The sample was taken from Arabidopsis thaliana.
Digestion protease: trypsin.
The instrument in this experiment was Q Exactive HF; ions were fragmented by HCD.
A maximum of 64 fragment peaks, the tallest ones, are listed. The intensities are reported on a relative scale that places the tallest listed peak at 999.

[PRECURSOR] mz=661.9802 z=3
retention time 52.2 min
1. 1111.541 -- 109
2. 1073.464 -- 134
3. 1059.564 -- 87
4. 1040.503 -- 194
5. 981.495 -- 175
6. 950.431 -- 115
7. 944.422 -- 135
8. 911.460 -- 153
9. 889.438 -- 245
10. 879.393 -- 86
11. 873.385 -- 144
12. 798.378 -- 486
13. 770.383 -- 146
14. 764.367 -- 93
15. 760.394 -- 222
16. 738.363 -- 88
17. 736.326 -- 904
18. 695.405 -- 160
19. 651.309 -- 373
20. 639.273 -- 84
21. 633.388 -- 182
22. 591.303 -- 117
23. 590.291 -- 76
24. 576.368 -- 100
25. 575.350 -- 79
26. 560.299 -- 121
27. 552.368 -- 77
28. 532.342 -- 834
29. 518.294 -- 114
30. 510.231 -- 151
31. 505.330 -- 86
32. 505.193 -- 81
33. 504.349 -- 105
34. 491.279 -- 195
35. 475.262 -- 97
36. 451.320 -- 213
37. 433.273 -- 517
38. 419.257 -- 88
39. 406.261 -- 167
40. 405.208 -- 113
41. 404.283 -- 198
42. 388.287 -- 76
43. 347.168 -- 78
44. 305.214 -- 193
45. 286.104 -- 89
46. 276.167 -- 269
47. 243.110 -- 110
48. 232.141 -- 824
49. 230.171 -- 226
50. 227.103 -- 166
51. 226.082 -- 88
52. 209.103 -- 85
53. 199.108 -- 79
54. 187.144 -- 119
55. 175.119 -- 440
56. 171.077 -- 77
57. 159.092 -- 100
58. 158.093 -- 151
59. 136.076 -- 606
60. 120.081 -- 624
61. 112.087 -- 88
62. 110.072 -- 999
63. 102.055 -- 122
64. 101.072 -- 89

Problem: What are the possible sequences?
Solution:
- [+304.2071]-ADC[+57.0215]FIEAHPEYDGR (confidence 0.99)

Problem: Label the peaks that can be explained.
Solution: y1 = 175.119, y2 = 232.141, y3 = 347.168, y4 = 510.231, y5 = 639.273, y6 = 736.326, y7 = 873.385, y8 = 944.422, y9 = 1073.464, b2 = 491.279, b3 = 651.309, b4 = 798.378, b5 = 911.460, b6 = 1040.503, b7 = 1111.541, y1-NH3 = 158.093, a4 = 770.383, internal PE-CO = 199.108, internal AH = 209.103, internal PE = 227.103, internal PEYD = 505.193, E immonium = 102.055, H immonium = 110.072, R-NH3 immonium = 112.087, F immonium = 120.081, Y immonium = 136.076, whole tag = 305.214

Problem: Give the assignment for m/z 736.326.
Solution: m/z: 736.326 | Ion: y6 | Description: the last 6 residues (PEYDGR), charge 1+

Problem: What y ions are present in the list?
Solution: y1, y2, y3, y4, y5, y6, y7, y8 and y9.